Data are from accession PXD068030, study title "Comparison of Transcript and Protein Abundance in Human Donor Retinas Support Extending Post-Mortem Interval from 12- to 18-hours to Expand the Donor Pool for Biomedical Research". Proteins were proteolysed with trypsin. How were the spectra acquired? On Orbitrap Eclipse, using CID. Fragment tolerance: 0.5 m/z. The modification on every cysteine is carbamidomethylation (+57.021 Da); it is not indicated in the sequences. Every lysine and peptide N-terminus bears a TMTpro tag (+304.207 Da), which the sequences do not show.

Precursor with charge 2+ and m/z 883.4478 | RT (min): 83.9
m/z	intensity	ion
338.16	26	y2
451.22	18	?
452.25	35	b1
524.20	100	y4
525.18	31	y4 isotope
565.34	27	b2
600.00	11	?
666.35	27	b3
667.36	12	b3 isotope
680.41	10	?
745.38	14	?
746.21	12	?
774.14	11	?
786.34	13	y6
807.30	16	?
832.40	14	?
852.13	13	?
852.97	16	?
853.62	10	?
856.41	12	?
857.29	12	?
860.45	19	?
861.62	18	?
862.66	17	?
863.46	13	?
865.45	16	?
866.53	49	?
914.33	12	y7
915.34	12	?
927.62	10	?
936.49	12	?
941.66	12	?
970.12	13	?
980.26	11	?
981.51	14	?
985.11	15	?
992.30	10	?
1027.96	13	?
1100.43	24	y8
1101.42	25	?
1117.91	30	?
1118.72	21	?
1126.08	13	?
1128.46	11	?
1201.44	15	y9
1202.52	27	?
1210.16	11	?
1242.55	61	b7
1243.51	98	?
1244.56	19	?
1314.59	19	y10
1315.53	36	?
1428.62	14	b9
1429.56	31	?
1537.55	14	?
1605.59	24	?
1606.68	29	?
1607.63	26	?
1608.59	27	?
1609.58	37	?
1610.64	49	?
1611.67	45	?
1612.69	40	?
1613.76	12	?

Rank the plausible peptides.
FLTWQFDGEYR, probability 99%

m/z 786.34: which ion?
m/z 786.34 is y6: the last 6 residues (FDGEYR), charge 1+.